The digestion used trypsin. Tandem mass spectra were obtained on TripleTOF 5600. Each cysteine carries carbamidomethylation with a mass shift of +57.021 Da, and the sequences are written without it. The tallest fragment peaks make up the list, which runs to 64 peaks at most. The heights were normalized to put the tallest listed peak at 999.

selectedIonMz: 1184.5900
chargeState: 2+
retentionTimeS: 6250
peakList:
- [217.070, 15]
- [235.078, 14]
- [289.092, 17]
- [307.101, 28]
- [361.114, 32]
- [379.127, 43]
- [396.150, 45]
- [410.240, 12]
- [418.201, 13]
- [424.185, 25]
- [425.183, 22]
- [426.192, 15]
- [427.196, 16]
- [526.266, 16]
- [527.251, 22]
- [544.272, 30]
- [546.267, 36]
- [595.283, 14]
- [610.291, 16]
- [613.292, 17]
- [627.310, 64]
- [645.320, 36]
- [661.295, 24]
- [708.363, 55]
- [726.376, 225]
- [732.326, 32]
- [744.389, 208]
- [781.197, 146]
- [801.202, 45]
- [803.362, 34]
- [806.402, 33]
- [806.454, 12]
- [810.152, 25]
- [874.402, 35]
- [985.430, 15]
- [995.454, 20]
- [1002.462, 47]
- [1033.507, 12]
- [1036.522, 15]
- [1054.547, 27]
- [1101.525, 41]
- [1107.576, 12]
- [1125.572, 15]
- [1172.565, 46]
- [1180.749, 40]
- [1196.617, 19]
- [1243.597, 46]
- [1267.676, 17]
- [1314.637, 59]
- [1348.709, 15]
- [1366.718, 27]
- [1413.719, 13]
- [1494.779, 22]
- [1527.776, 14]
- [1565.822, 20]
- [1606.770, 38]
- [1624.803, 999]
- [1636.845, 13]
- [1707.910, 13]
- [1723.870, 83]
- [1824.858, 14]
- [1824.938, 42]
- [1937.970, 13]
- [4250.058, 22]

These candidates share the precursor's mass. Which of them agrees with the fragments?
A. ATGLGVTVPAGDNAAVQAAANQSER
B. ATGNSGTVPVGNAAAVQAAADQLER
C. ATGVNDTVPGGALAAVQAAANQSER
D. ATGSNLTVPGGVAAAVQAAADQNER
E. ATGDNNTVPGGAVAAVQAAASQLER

D, ATGSNLTVPGGVAAAVQAAADQNER.

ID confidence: fairly confident
Ions assigned: 1624.803 y17, 726.376 b8-H2O, 744.389 b8, 1723.870 y18, 627.310 b7-H2O, 1314.637 y13, 1002.462 y9, 1172.565 y11, 1243.597 y12, 1824.938 y19, 1101.525 y10, 1606.770 y17-H2O, 546.267 y4, 645.320 b7, 874.402 y8, 803.362 y7, 732.326 y6, 544.272 b6, 1366.718 b16, 1054.547 b12, 661.295 y5, 527.251 b6-NH3, 1494.779 b17, 1565.822 b18, 1196.617 b14, 613.292 y12-H2O++, 1267.676 b15, 526.266 b6-H2O, 1125.572 b13, 1348.709 b16-H2O, 1036.522 b12-H2O, 985.430 y9-NH3, 1527.776 y16, 418.201 y3, 1636.845 b19, 1707.910 b20, 1937.970 y20, 1413.719 y14, 1107.576 b13-H2O